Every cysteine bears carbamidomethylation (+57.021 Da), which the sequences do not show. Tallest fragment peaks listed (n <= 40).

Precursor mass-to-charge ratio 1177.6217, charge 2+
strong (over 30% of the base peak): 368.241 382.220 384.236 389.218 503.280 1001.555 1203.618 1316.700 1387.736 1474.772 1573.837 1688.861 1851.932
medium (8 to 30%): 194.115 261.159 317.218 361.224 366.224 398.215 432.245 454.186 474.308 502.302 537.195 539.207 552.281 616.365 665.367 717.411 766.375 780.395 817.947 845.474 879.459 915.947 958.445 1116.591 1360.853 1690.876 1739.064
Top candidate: IFAGIYDVSAISDGVQTIADAVK picked at isotope +1
Confidence: confident
Modified residues: none; Chemical formula: C106H169N25O35
Fragment ions: 317.218 -> y3 | 432.245 -> y4 | 503.280 -> y5 | 616.365 -> y6 | 717.411 -> y7 | 845.474 -> y8 | 1001.555 -> y10 | 1116.591 -> y11 | 1203.618 -> y12 | 1316.700 -> y13 | 1387.736 -> y14 | 1474.772 -> y15 | 1573.837 -> y16 | 1688.861 -> y17 | 1851.932 -> y18 | 261.159 -> b2 | 389.218 -> b4 | 502.302 -> b5 | 665.367 -> b6 | 780.395 -> b7 | 879.459 -> b8 | 361.224 -> a4 | 474.308 -> a5

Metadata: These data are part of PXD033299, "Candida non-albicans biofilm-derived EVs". In terms of species, the sample is from Lodderomyces parapsilosis CDC317. The sample: strain: CDC 317 (ATCC MYA-4646); material: biofilm-derived extracellular vesicles; medium: RPMI 1640; time: 48 h biofilm; setting: biofilm in roller bottles, 37 °C. Proteolysis was carried out with trypsin. Which instrument? Q Exactive.